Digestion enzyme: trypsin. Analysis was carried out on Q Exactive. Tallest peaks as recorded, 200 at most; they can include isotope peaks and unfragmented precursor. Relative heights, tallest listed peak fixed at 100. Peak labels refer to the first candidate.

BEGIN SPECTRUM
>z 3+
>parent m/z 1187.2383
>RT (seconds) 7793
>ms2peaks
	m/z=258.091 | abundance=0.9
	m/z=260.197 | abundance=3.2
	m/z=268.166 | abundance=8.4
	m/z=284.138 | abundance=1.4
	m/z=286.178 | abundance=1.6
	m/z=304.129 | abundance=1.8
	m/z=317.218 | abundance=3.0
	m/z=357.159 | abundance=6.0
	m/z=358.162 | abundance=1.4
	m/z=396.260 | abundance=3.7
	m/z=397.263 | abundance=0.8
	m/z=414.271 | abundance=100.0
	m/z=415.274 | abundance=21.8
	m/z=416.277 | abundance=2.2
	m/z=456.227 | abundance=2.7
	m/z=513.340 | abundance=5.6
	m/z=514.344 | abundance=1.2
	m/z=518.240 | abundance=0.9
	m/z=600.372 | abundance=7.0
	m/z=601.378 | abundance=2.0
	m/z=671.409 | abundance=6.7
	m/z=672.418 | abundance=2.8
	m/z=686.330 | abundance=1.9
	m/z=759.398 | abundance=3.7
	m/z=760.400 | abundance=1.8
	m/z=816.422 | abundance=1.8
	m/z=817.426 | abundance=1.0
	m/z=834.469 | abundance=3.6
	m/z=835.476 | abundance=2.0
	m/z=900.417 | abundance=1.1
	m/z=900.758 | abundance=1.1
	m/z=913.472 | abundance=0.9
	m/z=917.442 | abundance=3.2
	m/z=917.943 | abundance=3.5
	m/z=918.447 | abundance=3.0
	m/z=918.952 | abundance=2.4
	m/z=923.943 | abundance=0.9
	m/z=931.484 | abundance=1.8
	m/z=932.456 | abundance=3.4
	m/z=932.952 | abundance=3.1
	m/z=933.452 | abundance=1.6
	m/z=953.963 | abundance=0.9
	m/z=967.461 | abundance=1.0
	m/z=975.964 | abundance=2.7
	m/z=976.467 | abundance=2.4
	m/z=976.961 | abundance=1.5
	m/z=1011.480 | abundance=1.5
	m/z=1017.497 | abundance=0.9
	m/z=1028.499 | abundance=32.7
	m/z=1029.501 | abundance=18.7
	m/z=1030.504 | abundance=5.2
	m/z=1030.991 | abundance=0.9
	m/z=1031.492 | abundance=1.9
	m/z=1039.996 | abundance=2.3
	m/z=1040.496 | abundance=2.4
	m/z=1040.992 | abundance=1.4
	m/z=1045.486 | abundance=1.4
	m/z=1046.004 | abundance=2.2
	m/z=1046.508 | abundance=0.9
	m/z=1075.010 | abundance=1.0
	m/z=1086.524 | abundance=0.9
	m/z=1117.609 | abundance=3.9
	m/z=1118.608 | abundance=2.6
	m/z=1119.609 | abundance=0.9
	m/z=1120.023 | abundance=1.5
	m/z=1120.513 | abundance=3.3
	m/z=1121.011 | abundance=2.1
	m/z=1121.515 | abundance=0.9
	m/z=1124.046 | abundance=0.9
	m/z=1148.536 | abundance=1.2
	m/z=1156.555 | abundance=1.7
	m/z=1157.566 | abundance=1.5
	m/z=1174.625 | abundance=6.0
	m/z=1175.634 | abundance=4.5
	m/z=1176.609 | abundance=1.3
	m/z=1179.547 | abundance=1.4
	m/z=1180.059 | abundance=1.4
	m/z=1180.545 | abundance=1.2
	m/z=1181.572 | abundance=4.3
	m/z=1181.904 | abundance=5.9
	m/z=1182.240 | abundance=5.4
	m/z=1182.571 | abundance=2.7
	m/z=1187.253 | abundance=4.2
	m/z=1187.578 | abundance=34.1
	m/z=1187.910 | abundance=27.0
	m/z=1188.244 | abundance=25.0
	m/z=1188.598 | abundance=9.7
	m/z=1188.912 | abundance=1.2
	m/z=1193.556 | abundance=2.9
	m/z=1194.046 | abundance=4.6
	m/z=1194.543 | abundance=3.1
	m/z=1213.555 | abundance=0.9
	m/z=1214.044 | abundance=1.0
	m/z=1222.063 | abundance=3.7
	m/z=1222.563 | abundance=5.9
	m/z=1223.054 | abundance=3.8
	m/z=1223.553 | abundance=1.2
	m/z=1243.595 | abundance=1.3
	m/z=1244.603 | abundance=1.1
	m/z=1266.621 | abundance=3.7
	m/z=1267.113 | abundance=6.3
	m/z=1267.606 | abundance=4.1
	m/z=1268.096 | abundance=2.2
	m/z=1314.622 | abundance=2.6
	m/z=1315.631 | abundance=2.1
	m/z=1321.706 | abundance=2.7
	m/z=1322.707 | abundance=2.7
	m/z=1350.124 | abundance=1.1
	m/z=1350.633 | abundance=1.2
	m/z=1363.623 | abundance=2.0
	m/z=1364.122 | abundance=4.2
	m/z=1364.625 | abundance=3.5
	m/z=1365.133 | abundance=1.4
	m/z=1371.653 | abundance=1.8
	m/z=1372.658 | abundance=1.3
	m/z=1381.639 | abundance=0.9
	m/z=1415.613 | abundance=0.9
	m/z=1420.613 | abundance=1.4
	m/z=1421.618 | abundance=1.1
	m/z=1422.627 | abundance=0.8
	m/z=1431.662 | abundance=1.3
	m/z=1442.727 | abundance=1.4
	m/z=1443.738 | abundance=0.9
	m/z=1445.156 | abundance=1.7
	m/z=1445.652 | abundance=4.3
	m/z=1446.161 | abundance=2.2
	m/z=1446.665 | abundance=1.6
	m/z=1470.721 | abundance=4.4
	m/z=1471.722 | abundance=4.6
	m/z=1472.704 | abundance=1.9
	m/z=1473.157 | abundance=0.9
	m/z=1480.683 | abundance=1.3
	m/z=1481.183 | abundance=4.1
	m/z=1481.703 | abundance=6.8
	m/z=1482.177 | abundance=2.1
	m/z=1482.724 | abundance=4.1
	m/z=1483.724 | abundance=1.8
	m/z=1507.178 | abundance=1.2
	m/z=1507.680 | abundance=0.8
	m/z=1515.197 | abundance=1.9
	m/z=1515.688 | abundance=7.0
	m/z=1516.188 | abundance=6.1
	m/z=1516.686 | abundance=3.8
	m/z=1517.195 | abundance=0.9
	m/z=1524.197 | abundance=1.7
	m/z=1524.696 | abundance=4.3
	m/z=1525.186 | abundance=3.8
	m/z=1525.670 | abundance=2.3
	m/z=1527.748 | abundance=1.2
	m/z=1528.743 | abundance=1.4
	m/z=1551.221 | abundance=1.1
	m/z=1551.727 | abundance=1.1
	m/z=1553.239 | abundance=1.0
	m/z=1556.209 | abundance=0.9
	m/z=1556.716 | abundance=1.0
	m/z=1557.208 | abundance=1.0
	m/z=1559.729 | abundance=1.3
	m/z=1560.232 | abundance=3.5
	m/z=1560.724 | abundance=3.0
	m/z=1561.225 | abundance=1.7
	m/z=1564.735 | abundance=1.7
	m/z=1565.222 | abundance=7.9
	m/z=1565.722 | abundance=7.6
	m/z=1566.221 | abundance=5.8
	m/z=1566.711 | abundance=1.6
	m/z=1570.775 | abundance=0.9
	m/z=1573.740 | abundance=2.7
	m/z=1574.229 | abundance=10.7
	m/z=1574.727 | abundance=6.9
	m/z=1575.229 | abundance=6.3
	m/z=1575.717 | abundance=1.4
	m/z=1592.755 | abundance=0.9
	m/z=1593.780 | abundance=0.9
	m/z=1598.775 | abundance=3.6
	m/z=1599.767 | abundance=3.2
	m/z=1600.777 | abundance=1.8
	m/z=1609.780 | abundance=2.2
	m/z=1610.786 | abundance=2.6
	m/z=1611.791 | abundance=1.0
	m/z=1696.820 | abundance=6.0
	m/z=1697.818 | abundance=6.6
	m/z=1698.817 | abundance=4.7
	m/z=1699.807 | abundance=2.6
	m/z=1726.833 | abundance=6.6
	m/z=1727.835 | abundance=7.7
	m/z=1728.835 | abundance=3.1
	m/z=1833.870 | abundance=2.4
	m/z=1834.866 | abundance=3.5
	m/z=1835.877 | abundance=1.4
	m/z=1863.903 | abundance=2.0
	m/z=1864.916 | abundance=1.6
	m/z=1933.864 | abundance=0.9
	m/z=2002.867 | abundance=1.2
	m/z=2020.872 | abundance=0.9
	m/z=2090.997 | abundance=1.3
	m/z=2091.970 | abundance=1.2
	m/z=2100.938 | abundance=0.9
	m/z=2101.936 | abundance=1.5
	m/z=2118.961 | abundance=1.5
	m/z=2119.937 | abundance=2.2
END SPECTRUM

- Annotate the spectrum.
  260.197 y2 +LK; 317.218 y3 +G; 414.271 y4 +P; 513.340 y5 +V; 600.372 y6 +S; 671.409 y7 +A; 834.469 y8 +Y; 1117.609 y10 +PW; 1174.625 y11 +G; 1321.706 y12 +F; 1481.703 y13 +C(cam); 1609.780 y14 +Q; 1696.820 y15 +S; 1833.870 y16 +H; 917.442 y16^2; 1045.486 y19^2 +GAQ; 1266.621 y25^2; 258.091 b2 +C(cam)P; 357.159 b3 +V; 456.227 b4 +V; 759.398 b6 +FR; 816.422 b7 +G; 913.472 b8 +P; 1028.499 b9 +N(deam); 1156.555 b11 +GA; 1243.595 b12 +S; 1314.622 b13 +A; 1371.653 b14 +G; 686.330 b14^2; 1470.721 b15 +V; 1527.748 b16 +G; 1598.775 b17 +A; 1726.833 b18 +Q; 1863.903 b19 +H; 932.456 b19^2; 975.964 b20^2 +S; 1039.996 b21^2 +Q; 1120.023 b22^2 +C(cam); 1193.556 b23^2 +F; 1222.063 b24^2 +G; 1363.623 b26^2 +PW; 1445.156 b27^2 +Y; 1480.683 b28^2 +A; 1524.197 b29^2 +S; 1573.740 b30^2 +V; 396.260 y4-H2O; 1592.755 y14-NH3; 1086.524 y20-NH3^2; 1364.122 y27-NH3^2; 1593.780 y31-NH3^2; 1011.480 b9-NH3; 923.943 b19-NH3^2; 967.461 b20-NH3^2; 1030.991 b21-H2O^2; 1031.492 b21-NH3^2; 1213.555 b24-NH3^2; 1515.197 b29-H2O^2; 1515.688 b29-NH3^2; 1564.735 b30-H2O^2; 1565.222 b30-NH3^2; 1442.727 a15; 1570.775 a17; 1181.572 precursor-NH3^3; 268.166 internal-PGL; 284.138 internal-PW; 518.240 internal-PWYA; 358.162 b3 M+1; 397.263 y4-H2O M+1; 415.274 y4 M+1; 416.277 y4 M+2; 514.344 y5 M+1; 601.378 y6 M+1; 672.418 y7 M+1; 760.400 b6 M+1; 817.426 b7 M+1; 835.476 y8 M+1; 917.943 y16^2 M+1; 918.447 y16^2 M+2; 918.952 y16^2 M+3; 932.952 b19^2 M+1; 933.452 b19^2 M+2; 976.467 b20^2 M+1; 976.961 b20^2 M+2; 1029.501 b9 M+1; 1030.504 b9 M+2; 1040.496 b21^2 M+1; 1040.992 b21^2 M+2; 1118.608 y10 M+1; 1119.609 y10 M+2; 1157.566 b11 M+1; 1175.634 y11 M+1; 1181.904 precursor-NH3^3 M+1; 1182.240 precursor-NH3^3 M+2; 1182.571 precursor-NH3^3 M+3; 1222.563 b24^2 M+1; 1223.054 b24^2 M+2; 1223.553 b24^2 M+3; 1244.603 b12 M+1; 1267.113 y25^2 M+1; 1267.606 y25^2 M+2; 1315.631 b13 M+1; 1322.707 y12 M+1; 1364.625 y27-NH3^2 M+1; 1365.133 y27-NH3^2 M+2; 1372.658 b14 M+1; 1443.738 a15 M+1; 1445.652 b27^2 M+1; 1446.161 b27^2 M+2; 1446.665 b27^2 M+3; 1471.722 b15 M+1; 1481.183 b28^2 M+1; 1516.188 b29-NH3^2 M+1; 1516.686 b29-NH3^2 M+2; 1517.195 b29-NH3^2 M+3; 1524.696 b29^2 M+1; 1525.186 b29^2 M+2; 1528.743 b16 M+1; 1565.722 b30-NH3^2 M+1; 1566.221 b30-NH3^2 M+2; 1566.711 b30-NH3^2 M+3; 1599.767 b17 M+1; 1600.777 b17 M+2; 1610.786 y14 M+1; 1611.791 y14 M+2; 1697.818 y15 M+1; 1698.817 y15 M+2; 1699.807 y15 M+3; 1727.835 b18 M+1; 1728.835 b18 M+2; 1834.866 y16 M+1; 1835.877 y16 M+2; 1864.916 b19 M+1

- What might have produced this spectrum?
  1. C(cam)PVVFRGPN(deam)GASAGVGAQHSQC(cam)FGPWYASVPGLK (98%)

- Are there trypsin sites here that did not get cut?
  The peptide has 1, after R6.

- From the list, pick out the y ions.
  y2, y3, y4, y5, y6, y7, y8, y10, y11, y12, y13, y14, y15, y16, y19 and y25.

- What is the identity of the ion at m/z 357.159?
  m/z 357.159 is assigned as b3, that is, the first 3 residues (CPV), charge 1+.

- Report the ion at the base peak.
  That's y4 at m/z 414.271, in other words the last 4 residues (PGLK), charge 1+.